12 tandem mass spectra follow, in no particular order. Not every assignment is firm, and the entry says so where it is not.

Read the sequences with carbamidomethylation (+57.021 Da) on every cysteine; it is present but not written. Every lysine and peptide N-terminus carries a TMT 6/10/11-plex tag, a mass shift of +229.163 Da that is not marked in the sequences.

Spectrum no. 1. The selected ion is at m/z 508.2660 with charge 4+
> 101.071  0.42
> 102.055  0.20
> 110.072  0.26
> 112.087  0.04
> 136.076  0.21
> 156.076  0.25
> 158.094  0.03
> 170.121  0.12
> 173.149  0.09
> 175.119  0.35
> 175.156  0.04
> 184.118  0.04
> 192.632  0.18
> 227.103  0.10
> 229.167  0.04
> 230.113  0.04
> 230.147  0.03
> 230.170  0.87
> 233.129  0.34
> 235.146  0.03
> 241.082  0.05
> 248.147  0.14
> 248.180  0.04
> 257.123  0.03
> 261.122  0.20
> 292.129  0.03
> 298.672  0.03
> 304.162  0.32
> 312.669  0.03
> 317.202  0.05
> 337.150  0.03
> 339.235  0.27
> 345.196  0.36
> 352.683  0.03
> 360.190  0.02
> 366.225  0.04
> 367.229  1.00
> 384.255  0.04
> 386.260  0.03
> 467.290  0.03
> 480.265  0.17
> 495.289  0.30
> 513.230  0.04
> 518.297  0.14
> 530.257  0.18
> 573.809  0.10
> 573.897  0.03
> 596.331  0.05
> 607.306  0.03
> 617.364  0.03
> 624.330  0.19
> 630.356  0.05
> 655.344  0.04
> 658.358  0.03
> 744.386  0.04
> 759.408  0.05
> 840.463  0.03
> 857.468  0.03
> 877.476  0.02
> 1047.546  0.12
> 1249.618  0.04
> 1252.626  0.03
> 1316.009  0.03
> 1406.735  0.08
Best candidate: HQEPYVCKPEER
Assignment confidence: good
Explained intensity: 76%
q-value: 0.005
Protein match: 5'-AMP-activated protein kinase subunit beta-1 (PRKAB1, Q9Y478)
Order not shown by the fragments: C7-K8, P9-E10
Assignments: 101.071 is imm(Q) | 102.055 is imm(E) | 110.072 is imm(H) | 112.087 is imm(R-NH3) | 136.076 is imm(Y) | 158.094 is y1-NH3 | 175.119 is y1 | 184.118 is b1++ | 227.103 is int EP | 230.170 is cleaved tag | 233.129 is int PY-CO | 248.147 is b2++ | 261.122 is int PY | 304.162 is y2 | 312.669 is b3++ | 339.235 is a1 | 352.683 is b4-NH3++ | 360.190 is int PYV | 367.229 is b1 | 467.290 is a2 | 495.289 is b2 | 513.230 is y4-NH3 | 518.297 is int CK | 530.257 is y4 | 573.809 is y7++ | 596.331 is a3 | 607.306 is b3-NH3 | 617.364 is int VCK | 624.330 is b3 | 655.344 is y8++ | 744.386 is int CKPE | 877.476 is int PYVCK | 1047.546 is y6 | 1406.735 is y9

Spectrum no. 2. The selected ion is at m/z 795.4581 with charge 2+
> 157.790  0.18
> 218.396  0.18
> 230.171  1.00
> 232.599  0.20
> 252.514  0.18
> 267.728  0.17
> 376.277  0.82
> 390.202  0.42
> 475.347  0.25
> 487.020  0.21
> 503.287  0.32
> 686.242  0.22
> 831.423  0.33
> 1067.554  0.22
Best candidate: CLVNDQGVVK
Assignment confidence: firm
Explained intensity: 67%
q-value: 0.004
Protein match: Tyrosine-protein kinase BTK (BTK, Q06187)
Order not shown by the fragments: V3-D5, Q6-V8
Assignments: 230.171 is cleaved tag | 376.277 is y1 | 390.202 is b1 | 475.347 is y2 | 503.287 is b2 | 831.423 is b5

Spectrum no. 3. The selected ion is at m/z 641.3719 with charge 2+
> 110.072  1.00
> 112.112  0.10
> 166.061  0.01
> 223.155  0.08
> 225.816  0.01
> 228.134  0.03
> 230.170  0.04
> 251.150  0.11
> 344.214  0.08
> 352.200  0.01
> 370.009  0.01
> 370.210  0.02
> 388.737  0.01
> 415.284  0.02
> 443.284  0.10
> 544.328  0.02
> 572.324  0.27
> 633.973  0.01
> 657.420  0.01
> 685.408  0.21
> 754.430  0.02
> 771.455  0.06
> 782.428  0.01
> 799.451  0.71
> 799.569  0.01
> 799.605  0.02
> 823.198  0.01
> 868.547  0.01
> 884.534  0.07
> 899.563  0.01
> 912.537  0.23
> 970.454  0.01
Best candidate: NVELNIHLT
Assignment confidence: firm
Explained intensity: 90%
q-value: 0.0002
Order not shown by the fragments: H7-T9
Assignments: 110.072 is imm(H) | 223.155 is int IH-CO | 228.134 is int LN | 230.170 is cleaved tag | 251.150 is int IH | 344.214 is b1 | 352.200 is y3-H2O | 370.210 is y3 | 415.284 is a2 | 443.284 is b2 | 544.328 is a3 | 572.324 is b3 | 685.408 is b4 | 771.455 is a5 | 782.428 is b5-NH3 | 799.451 is b5 | 912.537 is b6

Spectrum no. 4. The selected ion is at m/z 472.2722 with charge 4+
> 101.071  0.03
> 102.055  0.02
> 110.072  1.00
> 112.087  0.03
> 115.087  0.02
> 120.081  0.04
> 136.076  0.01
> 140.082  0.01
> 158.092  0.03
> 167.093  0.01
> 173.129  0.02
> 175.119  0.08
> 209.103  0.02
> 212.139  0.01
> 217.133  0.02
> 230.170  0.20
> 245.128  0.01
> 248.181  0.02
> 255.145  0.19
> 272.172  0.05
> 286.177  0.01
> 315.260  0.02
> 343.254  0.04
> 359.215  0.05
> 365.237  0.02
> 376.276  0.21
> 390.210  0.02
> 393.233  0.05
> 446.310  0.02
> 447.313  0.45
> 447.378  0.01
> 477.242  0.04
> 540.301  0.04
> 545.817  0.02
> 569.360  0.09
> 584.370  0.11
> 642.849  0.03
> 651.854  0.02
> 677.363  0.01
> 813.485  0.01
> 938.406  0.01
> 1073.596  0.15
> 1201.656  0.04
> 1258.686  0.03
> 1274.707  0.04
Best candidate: LSRPFQN[Deamidated]QTHAK
Assignment confidence: fair
Also possible: LSRPFQ[Deamidated]NQTHAK - speculative
The fragments leave the site open.
Assignments, taking the likeliest candidate: 101.071 is imm(Q) | 110.072 is imm(H) | 112.087 is imm(R-NH3) | 120.081 is imm(F) | 209.103 is int HA | 217.133 is int PF-CO | 230.170 is cleaved tag | 245.128 is int PF | 315.260 is a1 | 343.254 is b1 | 376.276 is y1 | 447.313 is y2 | 569.360 is b3-NH3 | 584.370 is y3 | 642.849 is b9-H2O++ | 651.854 is b9++ | 813.485 is y5 | 1073.596 is b7 | 1201.656 is b8

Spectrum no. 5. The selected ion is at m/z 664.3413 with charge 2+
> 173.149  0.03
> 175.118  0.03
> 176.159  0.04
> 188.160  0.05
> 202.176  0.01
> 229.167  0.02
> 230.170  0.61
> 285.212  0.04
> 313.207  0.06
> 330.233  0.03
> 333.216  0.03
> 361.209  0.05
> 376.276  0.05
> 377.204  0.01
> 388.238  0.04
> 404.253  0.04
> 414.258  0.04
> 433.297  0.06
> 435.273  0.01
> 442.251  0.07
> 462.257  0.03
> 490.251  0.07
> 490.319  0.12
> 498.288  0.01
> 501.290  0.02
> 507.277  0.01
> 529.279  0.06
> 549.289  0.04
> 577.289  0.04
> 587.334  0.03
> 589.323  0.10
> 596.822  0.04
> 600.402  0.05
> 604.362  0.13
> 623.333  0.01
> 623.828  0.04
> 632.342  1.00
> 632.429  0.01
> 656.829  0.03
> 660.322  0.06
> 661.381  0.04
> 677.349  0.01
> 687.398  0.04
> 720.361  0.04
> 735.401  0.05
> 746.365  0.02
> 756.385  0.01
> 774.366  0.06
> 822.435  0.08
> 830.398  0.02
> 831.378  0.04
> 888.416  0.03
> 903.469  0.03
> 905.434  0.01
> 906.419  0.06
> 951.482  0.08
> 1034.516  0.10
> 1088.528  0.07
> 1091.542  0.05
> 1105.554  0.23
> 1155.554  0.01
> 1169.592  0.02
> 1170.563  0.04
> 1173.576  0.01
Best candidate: M[Oxidation]ESMNGGK
Assignment confidence: good
Explained intensity: 56%
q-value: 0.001
Protein match: Aldehyde dehydrogenase 1A1 (ALDH1A1, P00352)
Order not shown by the fragments: none
Assignments: 230.170 is cleaved tag | 376.276 is y1 | 377.204 is b1 | 433.297 is y2 | 442.251 is b2-CH4SO | 490.319 is y3 | 529.279 is b3-CH4SO | 587.334 is y4-NH3 | 604.362 is y4 | 632.342 is prec-CH4SO++ | 660.322 is b4-CH4SO | 735.401 is y5 | 774.366 is b5-CH4SO | 822.435 is y6 | 951.482 is y7

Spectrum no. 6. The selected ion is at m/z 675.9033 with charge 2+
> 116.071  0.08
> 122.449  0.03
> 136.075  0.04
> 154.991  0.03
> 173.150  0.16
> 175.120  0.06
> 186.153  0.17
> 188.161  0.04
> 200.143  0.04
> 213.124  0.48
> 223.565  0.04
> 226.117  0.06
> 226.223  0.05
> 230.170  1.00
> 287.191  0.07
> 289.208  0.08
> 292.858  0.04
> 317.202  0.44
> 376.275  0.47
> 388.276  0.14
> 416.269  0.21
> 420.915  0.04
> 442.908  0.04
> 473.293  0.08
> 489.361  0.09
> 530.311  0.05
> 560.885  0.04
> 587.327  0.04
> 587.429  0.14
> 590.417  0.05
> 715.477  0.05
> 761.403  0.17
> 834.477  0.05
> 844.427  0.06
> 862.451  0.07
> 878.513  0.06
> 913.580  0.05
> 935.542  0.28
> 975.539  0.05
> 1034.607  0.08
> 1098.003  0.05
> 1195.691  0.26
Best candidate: SVGGGSSTIK
Assignment confidence: firm
Explained intensity: 62%
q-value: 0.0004
Order not shown by the fragments: none
Assignments: 230.170 is cleaved tag | 289.208 is a1 | 317.202 is b1 | 376.275 is y1 | 388.276 is a2 | 416.269 is b2 | 473.293 is b3 | 489.361 is y2 | 530.311 is b4 | 587.327 is b5 | 590.417 is y3 | 761.403 is b7 | 844.427 is b8-H2O | 862.451 is b8 | 878.513 is y7 | 935.542 is y8 | 975.539 is b9 | 1034.607 is y9

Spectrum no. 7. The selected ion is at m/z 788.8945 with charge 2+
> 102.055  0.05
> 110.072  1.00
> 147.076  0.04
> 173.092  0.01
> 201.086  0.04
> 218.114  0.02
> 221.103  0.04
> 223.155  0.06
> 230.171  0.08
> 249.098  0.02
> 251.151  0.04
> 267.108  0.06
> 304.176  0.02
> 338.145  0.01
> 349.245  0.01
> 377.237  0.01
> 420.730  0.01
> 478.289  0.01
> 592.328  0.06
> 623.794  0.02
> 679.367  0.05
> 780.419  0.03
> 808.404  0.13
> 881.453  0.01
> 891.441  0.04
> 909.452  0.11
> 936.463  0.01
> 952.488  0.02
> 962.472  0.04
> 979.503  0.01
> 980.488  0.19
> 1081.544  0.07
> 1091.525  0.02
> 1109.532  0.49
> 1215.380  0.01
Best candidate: FTNSETAEHIAQ
Assignment confidence: firm
Explained intensity: 93%
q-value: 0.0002
Protein match: Tyrosine-protein kinase BTK (BTK, Q06187)
Order not shown by the fragments: none
Assignments: 102.055 is imm(E) | 110.072 is imm(H) | 147.076 is y1 | 173.092 is int TA | 201.086 is y2-NH3 | 218.114 is y2 | 223.155 is int HI-CO | 230.171 is cleaved tag | 249.098 is int EH-H2O | 251.151 is int HI | 267.108 is int EH | 338.145 is int AEH | 349.245 is a1 | 377.237 is b1 | 478.289 is b2 | 592.328 is b3 | 623.794 is b9++ | 679.367 is b4 | 808.404 is b5 | 881.453 is a6 | 891.441 is b6-H2O | 909.452 is b6 | 952.488 is a7 | 962.472 is b7-H2O | 980.488 is b7 | 1091.525 is b8-H2O | 1109.532 is b8

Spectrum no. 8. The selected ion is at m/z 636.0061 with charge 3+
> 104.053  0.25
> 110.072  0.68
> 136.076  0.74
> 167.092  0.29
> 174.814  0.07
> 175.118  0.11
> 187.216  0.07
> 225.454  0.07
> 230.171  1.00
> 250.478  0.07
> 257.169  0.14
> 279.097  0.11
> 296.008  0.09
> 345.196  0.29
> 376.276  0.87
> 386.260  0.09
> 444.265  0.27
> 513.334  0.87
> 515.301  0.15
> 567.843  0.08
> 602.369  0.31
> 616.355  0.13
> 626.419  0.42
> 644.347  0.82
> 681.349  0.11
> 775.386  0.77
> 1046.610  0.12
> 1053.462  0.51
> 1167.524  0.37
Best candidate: DVAEMYDNILHK
Assignment confidence: good
Explained intensity: 84%
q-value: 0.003
Protein match: Serine/threonine-protein kinase Sgk3 (SGK3, Q96BR1)
Order not shown by the fragments: Y6-D7
Assignments: 104.053 is imm(M) | 110.072 is imm(H) | 136.076 is imm(Y) | 230.171 is cleaved tag | 257.169 is y2++ | 279.097 is int YD | 345.196 is b1 | 376.276 is y1 | 444.265 is b2 | 513.334 is y2 | 515.301 is b3 | 626.419 is y3 | 644.347 is b4 | 775.386 is b5 | 1053.462 is b7 | 1167.524 is b8

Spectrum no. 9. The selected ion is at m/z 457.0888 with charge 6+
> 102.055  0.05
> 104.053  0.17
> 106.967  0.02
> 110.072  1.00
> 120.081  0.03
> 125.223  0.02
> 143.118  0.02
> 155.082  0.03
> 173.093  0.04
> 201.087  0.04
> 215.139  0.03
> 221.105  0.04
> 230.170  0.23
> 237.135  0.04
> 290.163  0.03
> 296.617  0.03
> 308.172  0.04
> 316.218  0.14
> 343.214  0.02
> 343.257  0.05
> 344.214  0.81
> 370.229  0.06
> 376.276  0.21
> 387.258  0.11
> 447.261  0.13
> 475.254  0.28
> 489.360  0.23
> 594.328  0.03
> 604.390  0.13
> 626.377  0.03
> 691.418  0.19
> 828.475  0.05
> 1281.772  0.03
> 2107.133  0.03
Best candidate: NMLEAVHTIHQHGIVHSDLK
Assignment confidence: good
Explained intensity: 87%
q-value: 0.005
Protein match: Dual specificity protein kinase TTK (TTK, P33981)
Order not shown by the fragments: L3-V15
Assignments: 102.055 is imm(E) | 104.053 is imm(M) | 110.072 is imm(H) | 173.093 is int EA-CO | 201.087 is int EA | 215.139 is int TI | 230.170 is cleaved tag | 237.135 is int VH | 308.172 is int AVH | 316.218 is a1 | 344.214 is b1 | 376.276 is y1 | 447.261 is a2 | 475.254 is b2 | 489.360 is y2 | 604.390 is y3 | 691.418 is y4 | 828.475 is y5

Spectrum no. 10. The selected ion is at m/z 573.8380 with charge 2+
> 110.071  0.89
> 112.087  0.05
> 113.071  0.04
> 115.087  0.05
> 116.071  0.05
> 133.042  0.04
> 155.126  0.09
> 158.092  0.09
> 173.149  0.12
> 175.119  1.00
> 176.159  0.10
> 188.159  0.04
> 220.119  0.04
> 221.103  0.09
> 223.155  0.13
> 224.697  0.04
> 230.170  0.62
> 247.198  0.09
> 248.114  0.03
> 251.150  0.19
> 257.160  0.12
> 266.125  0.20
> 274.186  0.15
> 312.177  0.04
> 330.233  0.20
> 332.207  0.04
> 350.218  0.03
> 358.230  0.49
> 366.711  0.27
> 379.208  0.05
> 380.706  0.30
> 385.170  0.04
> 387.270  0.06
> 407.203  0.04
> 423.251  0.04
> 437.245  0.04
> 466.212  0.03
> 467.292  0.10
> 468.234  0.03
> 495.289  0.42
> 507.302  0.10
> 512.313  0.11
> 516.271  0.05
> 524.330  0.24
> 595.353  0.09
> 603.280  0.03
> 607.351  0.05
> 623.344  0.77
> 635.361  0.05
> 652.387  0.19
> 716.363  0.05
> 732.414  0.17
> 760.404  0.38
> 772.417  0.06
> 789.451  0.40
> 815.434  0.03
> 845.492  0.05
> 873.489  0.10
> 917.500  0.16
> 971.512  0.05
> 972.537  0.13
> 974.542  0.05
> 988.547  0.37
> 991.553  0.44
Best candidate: QHQHIVR
Assignment confidence: firm
Explained intensity: 73%
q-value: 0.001
Protein match: High affinity nerve growth factor receptor (NTRK1, P04629)
Order not shown by the fragments: none
Assignments: 110.071 is imm(H) | 112.087 is imm(R-NH3) | 158.092 is y1-NH3 | 175.119 is y1 | 223.155 is int HI-CO | 230.170 is cleaved tag | 251.150 is int HI | 257.160 is y2-NH3 | 266.125 is int HQ | 274.186 is y2 | 330.233 is a1 | 350.218 is int HIV | 358.230 is b1 | 379.208 is int QHI | 380.706 is b4++ | 387.270 is y3 | 437.245 is b5++ | 467.292 is a2 | 495.289 is b2 | 507.302 is y4-NH3 | 516.271 is int HQHI | 524.330 is y4 | 595.353 is a3 | 623.344 is b3 | 635.361 is y5-NH3 | 652.387 is y5 | 732.414 is a4 | 760.404 is b4 | 772.417 is y6-NH3 | 789.451 is y6 | 845.492 is a5 | 873.489 is b5

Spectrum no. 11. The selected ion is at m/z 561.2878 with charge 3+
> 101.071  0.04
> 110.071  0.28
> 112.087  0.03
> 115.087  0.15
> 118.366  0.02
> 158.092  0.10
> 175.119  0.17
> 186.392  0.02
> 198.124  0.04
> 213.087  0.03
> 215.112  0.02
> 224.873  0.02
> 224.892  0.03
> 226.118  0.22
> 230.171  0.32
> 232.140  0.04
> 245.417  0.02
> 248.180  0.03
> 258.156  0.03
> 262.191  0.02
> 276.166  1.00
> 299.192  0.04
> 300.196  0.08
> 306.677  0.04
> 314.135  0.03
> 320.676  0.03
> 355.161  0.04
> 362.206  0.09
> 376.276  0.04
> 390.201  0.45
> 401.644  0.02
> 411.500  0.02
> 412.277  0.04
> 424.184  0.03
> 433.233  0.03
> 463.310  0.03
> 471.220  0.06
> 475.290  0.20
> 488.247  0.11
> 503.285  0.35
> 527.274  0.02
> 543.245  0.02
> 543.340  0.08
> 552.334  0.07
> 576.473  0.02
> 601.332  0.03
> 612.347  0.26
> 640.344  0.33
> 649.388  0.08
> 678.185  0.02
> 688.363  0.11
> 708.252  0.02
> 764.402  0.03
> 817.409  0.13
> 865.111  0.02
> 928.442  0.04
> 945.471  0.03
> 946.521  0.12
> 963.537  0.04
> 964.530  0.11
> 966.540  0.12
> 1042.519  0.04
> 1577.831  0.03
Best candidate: CLHPQESLPDTR
Assignment confidence: firm
Explained intensity: 75%
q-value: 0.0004
Protein match: Cyclin-T1 (CCNT1, O60563)
Order not shown by the fragments: P9-D10
Assignments: 101.071 is imm(Q) | 110.071 is imm(H) | 112.087 is imm(R-NH3) | 158.092 is y1-NH3 | 175.119 is y1 | 198.124 is int PQ-CO | 213.087 is int PD | 226.118 is int PQ | 230.171 is cleaved tag | 258.156 is y2-H2O | 276.166 is y2 | 314.135 is int PDT | 320.676 is b3++ | 355.161 is int PQE | 362.206 is a1 | 390.201 is b1 | 433.233 is b5++ | 471.220 is y4-NH3 | 475.290 is a2 | 488.247 is y4 | 503.285 is b2 | 601.332 is y5 | 612.347 is a3 | 640.344 is b3 | 688.363 is y6 | 817.409 is y7 | 928.442 is y8-NH3 | 945.471 is y8 | 1042.519 is y9

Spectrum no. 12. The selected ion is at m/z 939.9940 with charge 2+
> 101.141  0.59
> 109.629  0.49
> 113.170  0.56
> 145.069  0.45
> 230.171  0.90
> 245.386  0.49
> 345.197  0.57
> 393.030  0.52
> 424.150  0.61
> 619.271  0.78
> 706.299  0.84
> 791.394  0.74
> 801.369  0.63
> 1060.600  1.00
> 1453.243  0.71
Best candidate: DCNSLPGVLGTCK
Assignment confidence: good
Explained intensity: 48%
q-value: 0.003
Protein match: Ephrin type-A receptor 7 (EPHA7, Q15375)
Order not shown by the fragments: C2-N3, P6-K13
Assignments: 230.171 is cleaved tag | 345.197 is b1 | 619.271 is b3 | 706.299 is b4 | 801.369 is b5-H2O | 1060.600 is y8

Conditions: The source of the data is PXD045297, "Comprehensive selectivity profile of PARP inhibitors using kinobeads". Origin (species): Homo sapiens. Digestion protease: trypsin.